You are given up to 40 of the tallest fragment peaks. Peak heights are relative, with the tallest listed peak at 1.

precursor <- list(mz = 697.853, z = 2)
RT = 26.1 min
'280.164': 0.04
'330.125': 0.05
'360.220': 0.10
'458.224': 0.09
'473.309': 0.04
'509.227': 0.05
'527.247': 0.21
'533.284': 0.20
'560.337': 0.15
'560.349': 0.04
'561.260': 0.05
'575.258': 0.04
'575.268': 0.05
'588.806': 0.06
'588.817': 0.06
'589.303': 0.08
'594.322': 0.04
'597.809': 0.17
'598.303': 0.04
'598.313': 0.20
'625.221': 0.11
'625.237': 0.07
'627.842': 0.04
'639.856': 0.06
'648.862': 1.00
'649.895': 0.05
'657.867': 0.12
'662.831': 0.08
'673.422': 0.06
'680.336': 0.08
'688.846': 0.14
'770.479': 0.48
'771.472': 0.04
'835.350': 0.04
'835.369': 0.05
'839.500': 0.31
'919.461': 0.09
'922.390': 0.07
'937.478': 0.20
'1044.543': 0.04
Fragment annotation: 330.125 b3, 360.220 y3, 458.224 b4, 473.309 y4, 509.227 b9-H2O++, 527.247 b5-H3PO4, 533.284 y9++, 560.337 y5, 575.258 b10++, 588.806 y10-H2O++, 589.303 y10-NH3++, 597.809 y10++, 598.313 y10++ 13C, 625.221 b5, 648.862 prec-H3PO4++, 673.422 y6, 688.846 prec-H2O++, 770.479 y7, 835.369 b7, 839.500 y8-H3PO4, 919.461 y8-H2O, 922.390 b8, 937.478 y8
Best candidate: AEEKS[+79.9663]PISINVK (prob. 0.99)
Formula: C57H100N15O23P | Calculated mass: 1393.6854 Da | Protein match: Cyclin-L1 (CCNL1, Q9UK58) | Observed mass: 1393.691 Da

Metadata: The sample analysed here came from Homo sapiens. Digestion of the proteins employed trypsin.